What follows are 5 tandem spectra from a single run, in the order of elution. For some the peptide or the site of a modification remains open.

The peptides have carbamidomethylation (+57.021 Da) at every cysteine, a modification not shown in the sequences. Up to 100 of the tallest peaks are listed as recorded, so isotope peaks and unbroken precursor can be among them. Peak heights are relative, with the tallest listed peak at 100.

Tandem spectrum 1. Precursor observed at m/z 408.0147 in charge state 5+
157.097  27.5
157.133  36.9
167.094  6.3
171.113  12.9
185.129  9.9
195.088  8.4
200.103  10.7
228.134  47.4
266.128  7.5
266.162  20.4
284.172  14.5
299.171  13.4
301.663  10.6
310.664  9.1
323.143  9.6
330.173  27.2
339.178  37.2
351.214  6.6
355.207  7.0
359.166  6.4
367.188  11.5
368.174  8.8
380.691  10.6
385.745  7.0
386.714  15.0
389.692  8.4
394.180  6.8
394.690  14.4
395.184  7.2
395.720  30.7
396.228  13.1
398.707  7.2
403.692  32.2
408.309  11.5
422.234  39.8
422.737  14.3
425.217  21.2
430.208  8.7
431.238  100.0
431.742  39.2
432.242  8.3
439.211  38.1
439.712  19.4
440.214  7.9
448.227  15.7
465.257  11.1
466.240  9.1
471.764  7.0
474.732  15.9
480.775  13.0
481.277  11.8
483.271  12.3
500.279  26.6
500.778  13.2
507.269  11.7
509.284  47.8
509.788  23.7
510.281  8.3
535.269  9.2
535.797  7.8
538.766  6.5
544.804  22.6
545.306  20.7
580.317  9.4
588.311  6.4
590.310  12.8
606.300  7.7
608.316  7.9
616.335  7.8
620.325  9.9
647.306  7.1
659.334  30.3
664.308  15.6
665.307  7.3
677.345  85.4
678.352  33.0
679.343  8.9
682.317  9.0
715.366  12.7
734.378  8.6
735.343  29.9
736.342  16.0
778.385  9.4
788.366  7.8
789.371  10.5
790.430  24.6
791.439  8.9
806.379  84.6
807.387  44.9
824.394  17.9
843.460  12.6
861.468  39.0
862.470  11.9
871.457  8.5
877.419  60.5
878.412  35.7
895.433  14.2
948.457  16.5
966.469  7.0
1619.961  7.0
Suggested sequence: unknown
Measured neutral mass: 2035.037 Da

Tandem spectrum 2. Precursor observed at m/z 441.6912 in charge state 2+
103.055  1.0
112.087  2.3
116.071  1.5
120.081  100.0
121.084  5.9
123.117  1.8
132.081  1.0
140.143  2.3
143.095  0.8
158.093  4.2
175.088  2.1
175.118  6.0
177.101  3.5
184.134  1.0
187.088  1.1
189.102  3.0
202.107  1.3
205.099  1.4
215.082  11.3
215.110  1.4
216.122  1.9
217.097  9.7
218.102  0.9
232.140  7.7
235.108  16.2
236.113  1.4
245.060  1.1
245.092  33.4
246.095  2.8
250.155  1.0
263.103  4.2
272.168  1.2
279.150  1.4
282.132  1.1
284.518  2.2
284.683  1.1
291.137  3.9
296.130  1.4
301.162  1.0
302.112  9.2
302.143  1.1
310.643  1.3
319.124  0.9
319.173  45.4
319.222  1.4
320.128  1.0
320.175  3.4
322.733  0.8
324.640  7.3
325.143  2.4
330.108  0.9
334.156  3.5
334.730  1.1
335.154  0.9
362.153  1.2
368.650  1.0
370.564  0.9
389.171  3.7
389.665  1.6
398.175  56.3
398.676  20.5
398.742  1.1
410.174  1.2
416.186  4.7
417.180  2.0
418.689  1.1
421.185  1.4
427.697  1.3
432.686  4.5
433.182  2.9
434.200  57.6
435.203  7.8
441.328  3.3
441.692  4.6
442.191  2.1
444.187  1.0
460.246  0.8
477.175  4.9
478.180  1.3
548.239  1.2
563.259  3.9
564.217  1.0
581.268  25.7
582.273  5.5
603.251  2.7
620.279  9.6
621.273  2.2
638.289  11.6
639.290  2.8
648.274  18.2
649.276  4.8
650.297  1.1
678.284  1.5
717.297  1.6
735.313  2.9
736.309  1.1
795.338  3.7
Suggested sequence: D[Dehydrated]FGFDSGR [good]
Elemental formula: C39H51N11O13
Monoisotopic mass: 881.3668 Da
Error: +1.2 ppm
Intensity explained: 66%
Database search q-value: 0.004
Measured neutral mass: 881.368 Da
Order taken from the database: D1-F2
Assignments: imm(F) (120.081) | y4 (434.200) | y3 (319.173) | b2 (245.092) | y5 (581.268) | internal FD-CO (235.108) | y6 (638.289) | a2 (217.097) | y6-H2O (620.279) | b3 (302.112) | y4 iso1 (435.203) | y2 (232.140) | y1 (175.118) | imm(F) iso1 (121.084) | y5 iso1 (582.273) | y4-H2O (416.186) | precursor^2+ (441.692) | precursor-H2O^2+ (432.686) | internal FD (263.103) | y1-NH3 (158.093) | y5^2+ (291.137) | y5-H2O (563.259) | internal FG-CO (177.101) | y3 iso1 (320.175) | b2 iso1 (246.095) | y6 iso1 (639.290) | imm(R-NH3) (112.087) | precursor^2+ iso1 (442.191) | internal FG (205.099) | internal FD-CO iso1 (236.113) | y6-H2O^2+ (310.643) | y5-H2O^2+ (282.132) | y3-NH3 (302.143) | y3-H2O (301.162) | a2 iso1 (218.102)

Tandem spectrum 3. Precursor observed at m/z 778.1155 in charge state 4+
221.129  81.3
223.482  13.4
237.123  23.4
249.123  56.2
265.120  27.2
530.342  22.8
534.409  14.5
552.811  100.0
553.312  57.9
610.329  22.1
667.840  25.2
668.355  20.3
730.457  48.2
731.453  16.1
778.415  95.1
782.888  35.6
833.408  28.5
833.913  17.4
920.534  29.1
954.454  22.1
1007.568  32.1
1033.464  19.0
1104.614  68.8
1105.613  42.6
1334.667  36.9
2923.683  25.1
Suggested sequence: FTYENGKVDNFETTEDDPSW[Trp->Kynurenin]SINIKR [tentative]
Measured neutral mass: 3108.433 Da
Assignments: y9^2+ (552.811) | a2 (221.129) | y9 (1104.614) | y9^2+ iso1 (553.312) | b2 (249.123) | y6 (730.457) | y9 iso1 (1105.613) | y11 (1334.667) | y13^2+ (782.888) | y8 (1007.568) | y7 (920.534) | y14^2+ (833.408) | internal TY (265.120) | y11^2+ (667.840) | internal TY-CO (237.123) | y4 (530.342) | y10^2+ (610.329) | y24^3+ (954.454) | y14^2+ iso1 (833.913)

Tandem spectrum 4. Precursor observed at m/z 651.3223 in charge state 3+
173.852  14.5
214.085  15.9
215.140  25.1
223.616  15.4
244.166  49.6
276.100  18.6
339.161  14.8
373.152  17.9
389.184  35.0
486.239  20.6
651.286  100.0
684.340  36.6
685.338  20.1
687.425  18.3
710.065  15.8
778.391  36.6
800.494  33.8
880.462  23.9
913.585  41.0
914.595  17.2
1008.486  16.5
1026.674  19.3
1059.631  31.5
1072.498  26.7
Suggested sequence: M[Oxidation]PQLPTPVFM[Oxidation]SSSEGLAK [tentative]
Measured neutral mass: 1950.945 Da
Assignments: b6 (684.340) | y8 (778.391) | y10 (1072.498) | b8 (880.462) | b4 (486.239) | b6 iso1 (685.338) | b3 (373.152)

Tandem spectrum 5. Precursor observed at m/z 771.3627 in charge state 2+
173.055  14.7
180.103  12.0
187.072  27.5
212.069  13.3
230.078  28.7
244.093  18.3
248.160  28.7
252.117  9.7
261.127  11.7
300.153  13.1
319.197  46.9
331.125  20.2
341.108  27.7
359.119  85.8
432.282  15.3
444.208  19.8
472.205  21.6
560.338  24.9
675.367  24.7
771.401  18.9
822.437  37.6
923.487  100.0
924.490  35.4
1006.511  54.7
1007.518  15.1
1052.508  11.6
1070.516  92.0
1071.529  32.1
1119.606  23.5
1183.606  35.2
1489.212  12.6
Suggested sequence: N[Deamidated]GGEIM[Oxidation]TFDQLATK [firm]
Elemental formula: C65H104N16O25S
Monoisotopic mass: 1540.7079 Da
Error: +1.9 ppm
Intensity explained: 83%
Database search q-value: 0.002
Measured neutral mass: 1540.711 Da
Order taken from the database: N1-G2, T13-K14
Assignments: y8 (923.487) | y9 (1070.516) | b4 (359.119) | y3 (319.197) | y7 (822.437) | y8 iso1 (924.490) | y10 (1183.606) | b3 (230.078) | y2 (248.160) | b4-H2O (341.108) | internal GE (187.072) | y5 (560.338) | y6 (675.367) | y10-CH4SO (1119.606) | b5 (472.205) | a4 (331.125) | a5 (444.208) | internal DQ (244.093) | y4 (432.282) | b2 (173.055) | b3-H2O (212.069) | internal GEI (300.153) | internal IM[Oxidation] (261.127) | y9-H2O (1052.508)

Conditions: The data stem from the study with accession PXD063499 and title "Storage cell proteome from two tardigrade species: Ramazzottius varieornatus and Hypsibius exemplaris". The study covers Ramazzottius varieornatus and Hypsibius exemplaris. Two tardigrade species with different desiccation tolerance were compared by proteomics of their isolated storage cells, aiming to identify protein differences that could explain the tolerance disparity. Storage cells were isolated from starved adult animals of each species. Conditions of this sample: material: storage cells; treatment: starved 48 h. The protease used was trypsin. Acquisition: HCD on Orbitrap Exploris 480.